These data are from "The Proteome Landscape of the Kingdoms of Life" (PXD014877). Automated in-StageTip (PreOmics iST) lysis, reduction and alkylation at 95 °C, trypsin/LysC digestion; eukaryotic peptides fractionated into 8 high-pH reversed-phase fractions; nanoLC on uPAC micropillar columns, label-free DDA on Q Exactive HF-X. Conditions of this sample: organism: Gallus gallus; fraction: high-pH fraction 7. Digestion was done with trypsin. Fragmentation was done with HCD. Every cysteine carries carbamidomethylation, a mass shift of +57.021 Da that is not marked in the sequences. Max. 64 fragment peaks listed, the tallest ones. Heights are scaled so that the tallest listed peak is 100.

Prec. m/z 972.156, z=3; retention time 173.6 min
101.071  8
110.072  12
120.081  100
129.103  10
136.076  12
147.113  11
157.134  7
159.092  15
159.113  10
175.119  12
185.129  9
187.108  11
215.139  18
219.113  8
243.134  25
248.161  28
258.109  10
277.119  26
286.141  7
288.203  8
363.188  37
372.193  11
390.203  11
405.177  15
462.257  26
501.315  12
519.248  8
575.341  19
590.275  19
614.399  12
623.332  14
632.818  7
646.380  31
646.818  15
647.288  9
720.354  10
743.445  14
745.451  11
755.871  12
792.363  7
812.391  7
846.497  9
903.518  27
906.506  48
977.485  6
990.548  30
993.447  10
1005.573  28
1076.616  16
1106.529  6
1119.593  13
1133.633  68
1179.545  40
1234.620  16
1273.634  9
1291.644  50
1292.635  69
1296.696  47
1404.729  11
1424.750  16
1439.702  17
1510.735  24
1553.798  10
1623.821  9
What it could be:
1. SVLWHPQESDIFALGDESGTVALVDTK - 99%
Mods: none
Elemental formula: C130H200N32O44
Monoisotopic mass: 2913.4396 Da
Intensity explained: 62%
Bond coverage: 20 of 26
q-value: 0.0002
Residues the ladder does not order: S1-V2, L3-H5, P6-E8, S9-D10
Marked peaks: y1 (147.113) | y2 (248.161) | y3 (363.188) | y4 (462.257) | y5 (575.341) | y6 (646.380) | y7 (745.451) | y8 (846.497) | y9 (903.518) | y10 (990.548) | y11 (1119.593) | y12 (1234.620) | y13 (1291.644) | y14 (1404.729) | b2 (187.108) | b5 (623.332) | b8 (977.485) | b10 (1179.545) | b10 2+ (590.275) | b11 (1292.635) | b11 2+ (646.818) | b12 (1439.702) | b12 2+ (720.354) | b13 (1510.735) | b13 2+ (755.871) | b14 (1623.821) | y1-H2O (129.103) | y13-H2O (1273.634) | a2 (159.113) | internal AL-CO (157.134) | internal AL (185.129) | internal FA (219.113) | internal QE (258.109) | internal LGD (286.141) | imm(Q) (101.071) | imm(H) (110.072) | imm(F) (120.081) | imm(W) (159.092)